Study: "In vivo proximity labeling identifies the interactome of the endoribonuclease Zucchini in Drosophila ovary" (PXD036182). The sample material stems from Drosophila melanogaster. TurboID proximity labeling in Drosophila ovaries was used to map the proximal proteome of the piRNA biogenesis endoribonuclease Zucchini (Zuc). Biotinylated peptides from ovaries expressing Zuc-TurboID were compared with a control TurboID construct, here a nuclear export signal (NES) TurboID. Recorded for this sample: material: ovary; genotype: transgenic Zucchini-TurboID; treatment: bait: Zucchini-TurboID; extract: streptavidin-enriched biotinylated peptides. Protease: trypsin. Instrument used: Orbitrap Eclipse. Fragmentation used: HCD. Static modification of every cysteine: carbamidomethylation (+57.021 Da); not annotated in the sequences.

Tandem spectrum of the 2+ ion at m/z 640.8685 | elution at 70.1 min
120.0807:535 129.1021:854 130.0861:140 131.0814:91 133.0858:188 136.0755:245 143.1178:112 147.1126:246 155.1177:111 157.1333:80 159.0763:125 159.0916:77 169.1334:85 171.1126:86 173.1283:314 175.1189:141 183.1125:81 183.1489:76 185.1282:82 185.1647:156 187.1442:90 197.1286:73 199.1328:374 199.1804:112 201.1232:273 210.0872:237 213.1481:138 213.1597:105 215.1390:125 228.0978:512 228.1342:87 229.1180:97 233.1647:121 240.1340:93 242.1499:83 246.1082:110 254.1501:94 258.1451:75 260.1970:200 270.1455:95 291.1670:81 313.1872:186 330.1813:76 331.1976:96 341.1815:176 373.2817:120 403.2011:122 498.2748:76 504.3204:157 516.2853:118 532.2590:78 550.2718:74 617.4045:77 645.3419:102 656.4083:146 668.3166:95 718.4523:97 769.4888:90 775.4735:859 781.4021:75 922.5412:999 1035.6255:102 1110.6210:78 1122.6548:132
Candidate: ASSLFGTLMILK - almost certain
Mods: none; Monoisotopic mass: 1279.7210 Da; Error: +1.1 ppm; Protein: Transcription-associated protein 1 (Nipped-A, Q8I8U7); Location: 2183-2194; Protein's organism: Drosophila melanogaster; Termini: one end was not made by the enzyme; Order not shown by the fragments: A1-S2
Peak identities:
147.1126 → y1 +K
260.1970 → y2 +L
373.2817 → y3 +I
504.3204 → y4 +M
617.4045 → y5 +L
718.4523 → y6 +T
775.4735 → y7 +G
922.5412 → y8 +F
1035.6255 → y9 +L
1122.6548 → y10 +S
159.0763 → b2 +AS
246.1082 → b3 +S
129.1021 → y1-H2O
130.0861 → y1-NH3
228.0978 → b3-H2O
341.1815 → b4-H2O
131.0814 → a2
173.1283 → int. SL-CO
183.1125 → int. SL-H2O
187.1442 → int. TL-CO
197.1286 → int. TL-H2O
201.1232 → int. SL
215.1390 → int. TL
403.2011 → int. GTLM
120.0807 → Imm-F